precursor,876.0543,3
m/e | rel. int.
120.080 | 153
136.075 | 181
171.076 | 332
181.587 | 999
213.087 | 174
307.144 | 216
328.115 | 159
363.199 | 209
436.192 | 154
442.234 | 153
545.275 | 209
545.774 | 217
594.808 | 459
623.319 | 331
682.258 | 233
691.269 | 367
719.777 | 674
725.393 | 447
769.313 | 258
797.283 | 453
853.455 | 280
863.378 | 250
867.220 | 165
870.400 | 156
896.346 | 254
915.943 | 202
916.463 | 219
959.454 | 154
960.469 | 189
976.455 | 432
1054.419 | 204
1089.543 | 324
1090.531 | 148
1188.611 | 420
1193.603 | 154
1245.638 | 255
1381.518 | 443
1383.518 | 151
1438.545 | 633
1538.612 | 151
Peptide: QIC[Carbamidomethyl]PYGSGIIVGPDDSAVDMDEC[Carbamidomethyl]K (probable, 90%)
Modifications: carbamidomethylation on C3 and carbamidomethylation on C23; Calculated monoisotopic mass: 2625.1397 Da; Error: +0.5 ppm; Bonds covered: 11 of 23; Protein's organism: Homo sapiens; Order not shown by the fragments: Q1-G8, P13-D15, S16-A17, M20-D21, C23-K24
Annotation: imm. Y (136.075); int. PD (213.087); y2 (307.144); int. PDD (328.115); y3 (436.192); y5 (682.258); y12²⁺ (691.269); y13²⁺ (719.777); y14²⁺ (769.313); y6 (797.283); b8 (863.378); y7 (896.346); b9 (976.455); y9 (1054.419); b10 (1089.543); b11 (1188.611); b12 (1245.638); y12 (1381.518); y13 (1438.545)

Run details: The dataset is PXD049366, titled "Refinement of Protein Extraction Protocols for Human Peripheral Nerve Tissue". The sample analysed here came from Homo sapiens. Recorded for this sample: material: sural nerve tissue, fresh frozen; extract: 8 M urea, Bioruptor sonication. The protease here was trypsin. These are HCD spectra acquired on Orbitrap Eclipse.